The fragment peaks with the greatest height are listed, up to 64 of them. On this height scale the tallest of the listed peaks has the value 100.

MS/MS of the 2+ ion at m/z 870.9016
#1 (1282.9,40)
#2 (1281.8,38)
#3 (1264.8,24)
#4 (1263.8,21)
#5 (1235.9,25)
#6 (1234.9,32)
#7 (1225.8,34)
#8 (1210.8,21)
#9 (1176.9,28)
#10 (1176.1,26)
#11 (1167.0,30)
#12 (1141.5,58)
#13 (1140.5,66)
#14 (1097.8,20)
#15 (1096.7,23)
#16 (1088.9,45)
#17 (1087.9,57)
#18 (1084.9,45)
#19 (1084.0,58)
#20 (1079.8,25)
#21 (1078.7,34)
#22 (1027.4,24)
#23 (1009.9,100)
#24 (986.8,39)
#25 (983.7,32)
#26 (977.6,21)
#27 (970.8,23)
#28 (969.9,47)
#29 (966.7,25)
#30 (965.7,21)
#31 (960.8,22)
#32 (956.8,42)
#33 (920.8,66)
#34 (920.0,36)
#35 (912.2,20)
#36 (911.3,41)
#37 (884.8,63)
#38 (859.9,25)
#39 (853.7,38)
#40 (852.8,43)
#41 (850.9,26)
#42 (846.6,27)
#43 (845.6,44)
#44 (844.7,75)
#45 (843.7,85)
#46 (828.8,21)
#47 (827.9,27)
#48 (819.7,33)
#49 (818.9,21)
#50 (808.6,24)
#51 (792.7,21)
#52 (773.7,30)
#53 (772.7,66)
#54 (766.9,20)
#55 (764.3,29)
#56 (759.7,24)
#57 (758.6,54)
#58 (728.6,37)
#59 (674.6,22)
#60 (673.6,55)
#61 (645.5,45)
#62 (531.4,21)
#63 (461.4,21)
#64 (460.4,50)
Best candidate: EDDFFTDIINAPSEK
Probability correct: 99%
Alternative assignments: none close
Molecular formula: C77H113N17O29; Error: -0.2 ppm; Intensity explained: 29%; Backbone bonds with an ion: 7 of 14; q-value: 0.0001; Protein's organism: Selaginella moellendorffii; Precursor neutral mass: 1739.789 Da
What each peak is:
#1 (1282.9,40) (none)
#2 (1281.8,38) (b11)
#3 (1264.8,24) (b11-NH3)
#4 (1263.8,21) (b11-H2O)
#5 (1235.9,25) (y11 13C)
#6 (1234.9,32) (y11)
#7 (1225.8,34) (none)
#8 (1210.8,21) (b10)
#9 (1176.9,28) (none)
#10 (1176.1,26) (none)
#11 (1167.0,30) (none)
#12 (1141.5,58) (none)
#13 (1140.5,66) (none)
#14 (1097.8,20) (b9 13C)
#15 (1096.7,23) (b9)
#16 (1088.9,45) (y10 13C)
#17 (1087.9,57) (y10)
#18 (1084.9,45) (none)
#19 (1084.0,58) (none)
#20 (1079.8,25) (b9-H2O 13C)
#21 (1078.7,34) (b9-H2O)
#22 (1027.4,24) (none)
#23 (1009.9,100) (none)
#24 (986.8,39) (y9)
#25 (983.7,32) (b8)
#26 (977.6,21) (none)
#27 (970.8,23) (none)
#28 (969.9,47) (none)
#29 (966.7,25) (none)
#30 (965.7,21) (b8-H2O)
#31 (960.8,22) (none)
#32 (956.8,42) (none)
#33 (920.8,66) (none)
#34 (920.0,36) (none)
#35 (912.2,20) (none)
#36 (911.3,41) (none)
#37 (884.8,63) (none)
#38 (859.9,25) (none)
#39 (853.7,38) (none)
#40 (852.8,43) (none)
#41 (850.9,26) (none)
#42 (846.6,27) (none)
#43 (845.6,44) (none)
#44 (844.7,75) (none)
#45 (843.7,85) (none)
#46 (828.8,21) (none)
#47 (827.9,27) (none)
#48 (819.7,33) (none)
#49 (818.9,21) (none)
#50 (808.6,24) (none)
#51 (792.7,21) (none)
#52 (773.7,30) (none)
#53 (772.7,66) (none)
#54 (766.9,20) (none)
#55 (764.3,29) (none)
#56 (759.7,24) (y7 13C)
#57 (758.6,54) (y7)
#58 (728.6,37) (none)
#59 (674.6,22) (none)
#60 (673.6,55) (none)
#61 (645.5,45) (y6)
#62 (531.4,21) (y5)
#63 (461.4,21) (y4 13C)
#64 (460.4,50) (y4)

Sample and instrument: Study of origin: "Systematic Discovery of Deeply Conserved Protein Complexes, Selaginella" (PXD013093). The sample under study is from Selaginella moellendorffii. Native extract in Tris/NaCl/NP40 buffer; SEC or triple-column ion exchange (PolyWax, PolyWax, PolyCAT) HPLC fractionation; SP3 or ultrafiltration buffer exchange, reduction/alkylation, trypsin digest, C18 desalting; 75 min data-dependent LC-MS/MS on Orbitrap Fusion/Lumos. Sample conditions: run type: fraction series; material: green tissue; extract: native protein extract, size exclusion chromatography; fraction: SEC fraction 26. Proteins were subjected to digestion with trypsin. Acquisition instrument: Orbitrap Fusion Lumos. Fragment tolerance: 0.5 m/z.